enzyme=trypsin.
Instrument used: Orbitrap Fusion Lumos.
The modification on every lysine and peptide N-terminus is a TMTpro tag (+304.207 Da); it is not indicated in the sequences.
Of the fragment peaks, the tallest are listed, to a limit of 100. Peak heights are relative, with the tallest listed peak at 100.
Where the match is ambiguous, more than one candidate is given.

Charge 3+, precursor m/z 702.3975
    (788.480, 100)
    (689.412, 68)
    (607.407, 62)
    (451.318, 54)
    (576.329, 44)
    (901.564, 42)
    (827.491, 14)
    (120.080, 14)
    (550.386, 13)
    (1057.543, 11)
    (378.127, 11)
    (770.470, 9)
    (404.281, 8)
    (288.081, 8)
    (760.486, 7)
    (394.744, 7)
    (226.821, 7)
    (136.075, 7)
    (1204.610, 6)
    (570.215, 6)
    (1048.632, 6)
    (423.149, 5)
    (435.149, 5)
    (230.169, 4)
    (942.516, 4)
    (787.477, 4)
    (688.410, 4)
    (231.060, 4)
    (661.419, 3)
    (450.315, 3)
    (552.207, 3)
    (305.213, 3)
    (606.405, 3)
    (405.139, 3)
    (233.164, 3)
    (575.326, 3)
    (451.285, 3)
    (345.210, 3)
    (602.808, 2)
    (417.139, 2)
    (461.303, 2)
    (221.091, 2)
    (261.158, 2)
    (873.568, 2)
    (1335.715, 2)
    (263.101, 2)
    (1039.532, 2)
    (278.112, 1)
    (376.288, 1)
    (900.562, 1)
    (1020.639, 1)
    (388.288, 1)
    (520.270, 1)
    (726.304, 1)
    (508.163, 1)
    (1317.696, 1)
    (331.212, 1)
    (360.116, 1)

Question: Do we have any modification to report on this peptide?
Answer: Yes. Reportable: deamidation on N8.

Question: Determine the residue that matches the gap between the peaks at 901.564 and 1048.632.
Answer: Measured gap 147.068 versus residue mass 147.068: a match to phenylalanine (F).

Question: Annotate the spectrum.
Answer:
- immonium F, 120.080
- immonium Y, 136.075
- int. GY, 221.091
- int. N[+0.9840]D, 231.060
- int. IF-CO, 233.164
- int. IF, 261.158
- int. FN[+0.9840], 263.101
- int. GYG, 278.112
- int. N[+0.9840]DG, 288.081
- intact tag, 305.213
- a1, 376.288
- int. FN[+0.9840]D, 378.127
- b1, 404.281
- int. FN[+0.9840]DG, 435.149
- y1, 451.318
- b2, 461.303
- y7-H2O++, 520.270
- y2, 550.386
- b3, 576.329
- y8++, 602.808
- y3, 607.407
- a4, 661.419
- b4, 689.412
- a5, 760.486
- y4, 770.470
- b5, 788.480
- y5, 827.491
- a6, 873.568
- b6, 901.564
- y6, 942.516
- a7, 1020.639
- y7-H2O, 1039.532
- b7, 1048.632
- y7, 1057.543
- y8, 1204.610
- y9, 1317.696
- b10, 1335.715

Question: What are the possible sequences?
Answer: VGDIVIFN[+0.9840]DGYGVK [0.99]

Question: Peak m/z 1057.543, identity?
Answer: Assignment for m/z 1057.543: y7, i.e. the last 7 residues (NDGYGVK), charge 1+.

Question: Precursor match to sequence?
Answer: The error is +0.2 ppm, given a calculated m/z of 702.3973.